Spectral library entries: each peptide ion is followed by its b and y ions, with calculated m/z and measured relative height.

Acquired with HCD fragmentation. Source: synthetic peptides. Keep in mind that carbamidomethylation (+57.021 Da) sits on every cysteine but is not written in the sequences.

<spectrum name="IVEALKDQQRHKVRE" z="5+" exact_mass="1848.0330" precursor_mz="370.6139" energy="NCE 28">
<Mz>503.287 546.301 598.318 662.366 479.608 441.913 540.805 718.908 403.230 360.872 476.775 399.215 531.325 213.160 668.384 148.060 266.166 304.162 334.696 412.746 413.239 342.202</Mz>
<rel_int>100 75 40 39 30 24 20 10 7 5 5 4 4 3 3 2 2 2 2 2 2 1</rel_int>
<label>"y12(3+)" "y13(3+)" "y9(2+)" "y10(2+)" "y11(3+)" "y10(3+)" "y8(2+)" "y11(2+)" "y3" "y8(3+)" "y7(2+)" "y9(3+)" "y4" "b2" "y5" "y1" "y4(2+)" "y2" "y5(2+)" "y6(2+)" "b4" "b3"</label>
</spectrum>

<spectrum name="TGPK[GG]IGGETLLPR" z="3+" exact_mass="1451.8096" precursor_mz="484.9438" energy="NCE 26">
<Mz>385.256 498.340 599.388 272.172 611.351 647.878 854.437 159.076 498.267 300.197 668.373 478.246 842.473 725.394 427.722 955.484 785.452 728.430 175.119 249.674 334.690 676.388 363.201 534.788 1068.568 193.132 249.637 306.179 256.129 364.719 591.330</Mz>
<rel_int>100 75 66 55 28 28 19 15 15 14 14 13 13 12 11 11 7 6 5 5 5 5 3 3 3 2 2 2 1 1 1</rel_int>
<label>"y3" "y4" "y5" "y2" "b5" "y11(2+)" "b8" "b2" "b4" "y5(2+)" "b6" "b9(2+)" "y8" "b7" "b8(2+)" "b9" "y7" "y6" "y1" "y4(2+)" "b6(2+)" "y12(2+)" "b7(2+)" "b10(2+)" "b10" "y3(2+)" "b4(2+)" "b5(2+)" "b3" "y6(2+)" "b11(2+)"</label>
</spectrum>

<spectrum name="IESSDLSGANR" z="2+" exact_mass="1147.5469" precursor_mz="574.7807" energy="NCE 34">
<Mz>906.428 243.134 504.252 617.337 1035.470 819.396 732.363 417.220 175.119 330.166 289.162 360.199 532.225</Mz>
<rel_int>100 33 32 32 25 19 15 14 7 4 2 2 2</rel_int>
<label>"y9" "b2" "y5" "y6" "y10" "y8" "y7" "y4" "y1" "b3" "y2" "y3" "b5"</label>
</spectrum>

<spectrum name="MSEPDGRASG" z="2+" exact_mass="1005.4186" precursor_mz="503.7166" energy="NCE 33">
<Mz>659.311 447.231 875.385 330.159 562.258 788.353 219.080 348.122 163.071</Mz>
<rel_int>100 36 32 26 15 15 11 3 2</rel_int>
<label>"y7" "y5" "y9" "y7(2+)" "y6" "y8" "b2" "b3" "y2"</label>
</spectrum>

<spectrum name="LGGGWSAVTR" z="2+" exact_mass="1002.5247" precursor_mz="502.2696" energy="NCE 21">
<Mz>533.304 890.448 833.426 471.235 171.113 719.383 446.272 776.405 276.167 285.156 375.235 417.217 445.728 228.134 558.267 175.119 360.195 728.373 629.304 829.420 388.706</Mz>
<rel_int>100 66 56 35 33 28 26 18 17 15 15 14 13 12 7 5 5 5 4 3 1</rel_int>
<label>"y5" "y9" "y8" "b5" "b2" "y6" "y4" "y7" "y2" "b4" "y3" "y8(2+)" "y9(2+)" "b3" "b6" "y1" "y6(2+)" "b8" "b7" "b9" "y7(2+)"</label>
</spectrum>

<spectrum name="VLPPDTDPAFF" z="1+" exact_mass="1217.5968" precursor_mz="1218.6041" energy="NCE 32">
<Mz>1006.452 481.245 313.155 909.399 213.160 596.271</Mz>
<rel_int>100 19 12 7 5 1</rel_int>
<label>"y9" "y4" "y2" "y8" "b2" "y5"</label>
</spectrum>

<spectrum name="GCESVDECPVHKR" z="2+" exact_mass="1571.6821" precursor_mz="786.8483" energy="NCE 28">
<Mz>1040.494 925.467 613.801 636.394 796.425 175.119 440.273 678.322 218.059 1226.595 303.214 648.229 1398.578 1270.483 1355.637 347.102 1139.563 758.338 434.134 520.751</Mz>
<rel_int>100 51 49 43 41 35 35 34 33 33 30 28 25 24 23 20 18 13 12 8</rel_int>
<label>"y8" "y7" "y10(2+)" "y5" "y6" "y1" "y3" "y11(2+)" "b2" "y10" "y2" "b6" "b12" "b11" "y11" "b3" "y9" "y12(2+)" "b4" "y8(2+)"</label>
</spectrum>

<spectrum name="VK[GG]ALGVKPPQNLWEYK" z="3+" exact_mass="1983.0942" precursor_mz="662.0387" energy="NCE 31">
<Mz>821.951 1174.589 587.798 786.433 310.176 1077.536 147.113 729.891 682.425 651.846 342.214 583.356 943.020 413.251 526.335 625.298 539.272 454.290 837.970 852.425 439.219 680.409</Mz>
<rel_int>100 87 84 44 40 29 24 23 19 16 14 12 12 11 11 10 8 7 6 6 5 5</rel_int>
<label>"y14(2+)" "y9" "y9(2+)" "y13(2+)" "y2" "y8" "y1" "y12(2+)" "b6" "y10(2+)" "b2" "b5" "y15(2+)" "b3" "b4" "y4" "y8(2+)" "b8(2+)" "b14(2+)" "y6" "y3" "b12(2+)"</label>
</spectrum>

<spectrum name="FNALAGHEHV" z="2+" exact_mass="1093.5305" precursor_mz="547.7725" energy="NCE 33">
<Mz>262.119 649.305 333.156 833.426 578.268 762.389 255.145 384.188 417.217 474.238 521.247 947.469 381.698 325.156 446.240 489.233 118.086 840.400 517.277</Mz>
<rel_int>100 77 75 42 38 36 26 12 12 11 10 8 6 4 4 3 2 2 1</rel_int>
<label>"b2" "y6" "b3" "y8" "y5" "y7" "y2" "y3" "y8(2+)" "y9(2+)" "y4" "y9" "y7(2+)" "y6(2+)" "b4" "b9(2+)" "y1" "b8" "b5"</label>
</spectrum>

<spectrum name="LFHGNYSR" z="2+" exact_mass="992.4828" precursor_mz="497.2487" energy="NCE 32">
<Mz>367.172 596.279 733.338 440.707 398.219 175.119 539.257 880.406 261.160 425.214 262.151</Mz>
<rel_int>100 52 27 17 8 6 5 3 2 2 1</rel_int>
<label>"y6(2+)" "y5" "y6" "y7(2+)" "b3" "y1" "y4" "y7" "b2" "y3" "y2"</label>
</spectrum>

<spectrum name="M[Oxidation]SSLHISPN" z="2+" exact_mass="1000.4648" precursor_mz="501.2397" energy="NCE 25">
<Mz>230.114 772.366 317.146 685.334 767.405 235.075 435.213 572.250 854.437 133.061 386.687 567.289 430.230</Mz>
<rel_int>100 67 20 17 12 11 8 8 7 5 5 3 1</rel_int>
<label>"y2" "b7" "y3" "b6" "y7" "b2" "b8(2+)" "b5" "y8" "y1" "b7(2+)" "y5" "y4"</label>
</spectrum>